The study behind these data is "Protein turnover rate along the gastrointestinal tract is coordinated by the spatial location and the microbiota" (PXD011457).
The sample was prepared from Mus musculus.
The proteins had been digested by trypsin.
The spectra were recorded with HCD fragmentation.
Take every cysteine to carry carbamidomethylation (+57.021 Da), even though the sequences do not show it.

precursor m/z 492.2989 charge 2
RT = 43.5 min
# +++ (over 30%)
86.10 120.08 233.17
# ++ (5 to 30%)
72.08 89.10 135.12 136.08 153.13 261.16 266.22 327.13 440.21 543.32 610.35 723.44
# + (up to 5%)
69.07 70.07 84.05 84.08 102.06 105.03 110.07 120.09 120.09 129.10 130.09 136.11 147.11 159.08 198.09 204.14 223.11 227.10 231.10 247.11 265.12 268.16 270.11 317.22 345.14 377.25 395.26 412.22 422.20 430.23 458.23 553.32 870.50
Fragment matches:
153.13: y1 +K(+6.02)
266.22: y2 +L
395.26: y3 +E
610.35: y6 +GGT
723.44: y7 +I
870.50: y8 +F
261.16: b2 +IF
135.12: y1-H2O
136.11: y1-NH3
377.25: y3-H2O
268.16: y5-H2O++
233.17: a2
159.08: int. GT
231.10: int. TE
345.14: int. GGTE
84.05: imm. E-H2O
86.10: imm. L/I
102.06: imm. E
120.08: imm. F
Leading candidate: IFIGGTELK(+6.02)
Estimated probability: 99%
Formula: C40[13C]6H76N10O13 | Theoretical neutral mass: 982.5795 Da | Precursor error: +3.8 ppm | Matched intensity: 75% | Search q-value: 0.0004 | Source protein: Mucin-2 (Muc2, Q80Z19) | Position in protein: 920-928 | Species: Mus musculus | Observed mass: 982.583 Da